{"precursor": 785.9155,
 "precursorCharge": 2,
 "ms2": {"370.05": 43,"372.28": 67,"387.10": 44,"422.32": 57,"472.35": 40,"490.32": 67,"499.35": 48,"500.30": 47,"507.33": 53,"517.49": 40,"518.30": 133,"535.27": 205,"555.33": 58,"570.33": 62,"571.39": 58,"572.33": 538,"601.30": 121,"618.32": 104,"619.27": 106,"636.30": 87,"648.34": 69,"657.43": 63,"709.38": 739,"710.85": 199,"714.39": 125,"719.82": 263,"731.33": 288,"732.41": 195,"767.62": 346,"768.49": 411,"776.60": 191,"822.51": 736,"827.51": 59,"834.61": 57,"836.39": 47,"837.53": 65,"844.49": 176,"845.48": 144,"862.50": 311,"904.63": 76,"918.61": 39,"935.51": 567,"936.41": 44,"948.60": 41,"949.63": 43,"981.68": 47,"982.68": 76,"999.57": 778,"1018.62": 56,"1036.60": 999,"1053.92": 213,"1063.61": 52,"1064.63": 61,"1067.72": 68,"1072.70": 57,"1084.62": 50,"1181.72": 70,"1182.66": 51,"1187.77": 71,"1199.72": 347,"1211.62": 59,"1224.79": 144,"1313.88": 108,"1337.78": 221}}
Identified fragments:
572.33	y6
709.38	y7
822.51	y8
935.51	y9
1036.60	y10
1199.72	y11
1313.88	y12
657.43	y12^2
372.28	b4
535.27	b5
636.30	b6
862.50	b8
999.57	b9
1224.79	b12
1337.78	b13
555.33	y6-NH3
918.61	y9-NH3
1018.62	y10-H2O
1181.72	y11-H2O
518.30	b5-NH3
618.32	b6-H2O
619.27	b6-NH3
731.33	b7-H2O
844.49	b8-H2O
981.68	b9-H2O
982.68	b9-NH3
507.33	a5
936.41	y9 iso1
Peptide matches: {"SGLNYTILHPGALTN": 0.99}
Modified residues: none
Chemical formula: C70H111N19O22
Theoretical neutral mass: 1569.8151 Da
Precursor error: +0.9 ppm
Share of listed intensity explained: 66%
Bonds covered: 9 of 14
Peptide ends: one end was not made by the enzyme

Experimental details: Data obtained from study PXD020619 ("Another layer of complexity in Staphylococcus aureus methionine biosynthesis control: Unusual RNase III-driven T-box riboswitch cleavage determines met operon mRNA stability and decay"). Sample source (organism): Staphylococcus aureus subsp. aureus str. Newman. Sample conditions: strain: Newman; material: cells; medium: chemically defined medium without methionine; treatment: methionine addition after methionine deprivation; dose: 10 mM methionine. The protein sample was treated with trypsin for digestion. Fragments were measured at unit resolution, so match them within 0.5 m/z.